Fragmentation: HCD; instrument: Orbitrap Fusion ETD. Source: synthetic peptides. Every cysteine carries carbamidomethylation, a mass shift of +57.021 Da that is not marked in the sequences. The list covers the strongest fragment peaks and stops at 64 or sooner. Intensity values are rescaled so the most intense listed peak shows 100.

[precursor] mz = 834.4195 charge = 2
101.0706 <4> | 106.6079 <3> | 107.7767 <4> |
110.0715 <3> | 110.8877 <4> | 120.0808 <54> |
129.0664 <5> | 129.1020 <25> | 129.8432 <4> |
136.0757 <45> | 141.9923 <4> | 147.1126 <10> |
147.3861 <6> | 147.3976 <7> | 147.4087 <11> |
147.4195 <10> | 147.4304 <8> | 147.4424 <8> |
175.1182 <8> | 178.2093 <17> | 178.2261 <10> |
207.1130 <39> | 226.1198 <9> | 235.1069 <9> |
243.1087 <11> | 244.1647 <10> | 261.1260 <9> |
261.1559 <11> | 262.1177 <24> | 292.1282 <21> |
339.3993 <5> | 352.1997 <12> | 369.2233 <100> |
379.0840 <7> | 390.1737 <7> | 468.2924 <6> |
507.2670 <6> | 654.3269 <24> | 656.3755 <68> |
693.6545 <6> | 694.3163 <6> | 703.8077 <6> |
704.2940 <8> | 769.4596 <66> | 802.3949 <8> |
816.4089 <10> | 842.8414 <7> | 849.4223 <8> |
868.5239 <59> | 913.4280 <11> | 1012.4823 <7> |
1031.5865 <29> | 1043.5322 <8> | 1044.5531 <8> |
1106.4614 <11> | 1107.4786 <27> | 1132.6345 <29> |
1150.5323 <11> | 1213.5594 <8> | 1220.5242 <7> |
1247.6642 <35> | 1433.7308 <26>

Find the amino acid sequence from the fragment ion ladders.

The 2+ precursor at m/z 834.4195 corresponds to a neutral mass of 1666.824 Da.

y ions: C-terminus first, starting mass water plus a proton (19.018):
y1 175.1182: +156.1004 = R
y3 369.2233: +194.1051 = possibly P + P
y4 468.2924: +99.0691 = V
y6 656.3755: +188.0831 = a gap consistent with S + T
y7 769.4596: +113.0841 = L/I
y8 868.5239: +99.0643 = V
y9 1031.5865: +163.0626 = Y
y10 1132.6345: +101.0480 = T
y11 1247.6642: +115.0297 = D
y ion 1433.7308: +186.0666 = a gap consistent with W, or A + D, or E + G
MH+ - last y ion: 234.10 = a gap consistent with A + Y, or F + S, or H + P

b ladder from the N-terminus, baseline proton = 1.007:
b2 235.1069: +234.0996 = a gap consistent with A + Y, or F + S, or H + P
b3 292.1282: +57.0213 = G

The complement of y 1247.6642 lies 129.05 from b 292.1282: E

These steps get as far as (234.0996 Da)GEDTYVL(188.0831 Da)V(194.1051 Da)R, leaving the gaps open. I and L are not distinguished.

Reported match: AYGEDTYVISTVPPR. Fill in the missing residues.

234.0996: AY, 234.100 by calculation
188.0831: ST, 188.080 by calculation
194.1051: PP, 194.106 by calculation
Peptide mass: 1666.820 Da (calculated).

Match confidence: secure
Ions assigned:
| m/z | ion |
|---|---|
| 175.1182 | y1 |
| 369.2233 | y3 |
| 468.2924 | y4 |
| 656.3755 | y6 |
| 769.4596 | y7 |
| 868.5239 | y8 |
| 1031.5865 | y9 |
| 1132.6345 | y10 |
| 1247.6642 | y11 |
| 1433.7308 | y13 |
| 235.1069 | b2 |
| 292.1282 | b3 |
| 352.1997 | y3-NH3 |
| 207.1130 | a2 |
| 136.0757 | immonium Y |